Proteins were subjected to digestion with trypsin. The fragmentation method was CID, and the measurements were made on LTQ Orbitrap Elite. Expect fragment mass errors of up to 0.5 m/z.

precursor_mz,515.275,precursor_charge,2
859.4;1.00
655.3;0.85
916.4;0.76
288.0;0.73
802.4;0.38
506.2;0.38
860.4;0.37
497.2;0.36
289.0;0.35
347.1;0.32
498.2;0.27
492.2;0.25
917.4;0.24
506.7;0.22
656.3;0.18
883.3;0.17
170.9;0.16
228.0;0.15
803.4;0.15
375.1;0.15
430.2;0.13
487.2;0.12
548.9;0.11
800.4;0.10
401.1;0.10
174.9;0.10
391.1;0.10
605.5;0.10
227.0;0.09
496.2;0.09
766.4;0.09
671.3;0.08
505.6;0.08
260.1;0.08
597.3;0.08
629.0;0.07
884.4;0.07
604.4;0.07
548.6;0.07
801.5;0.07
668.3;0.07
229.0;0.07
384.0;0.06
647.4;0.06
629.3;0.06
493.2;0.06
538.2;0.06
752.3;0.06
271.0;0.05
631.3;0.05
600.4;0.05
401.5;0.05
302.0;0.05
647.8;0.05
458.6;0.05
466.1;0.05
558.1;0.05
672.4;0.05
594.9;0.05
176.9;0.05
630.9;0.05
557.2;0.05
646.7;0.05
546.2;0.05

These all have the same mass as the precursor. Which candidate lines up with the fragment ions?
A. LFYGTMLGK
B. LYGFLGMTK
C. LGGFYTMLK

Candidate C: LGGFYTMLK.

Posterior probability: 0.99
Peak assignments: b2 170.9; b3 228.0; y2 260.1; b4 375.1; y3 391.1; y7(2+) 430.2; y8(2+) 458.6; y4 492.2; y4 13C 493.2; precursor-H2O(2+) 506.2; b5 538.2; y5 655.3; y5 13C 656.3; b7-H2O 752.3; y6 802.4; y6 13C 803.4; y7 859.4; y7 13C 860.4; b8 883.3; b8 13C 884.4; y8 916.4; y8 13C 917.4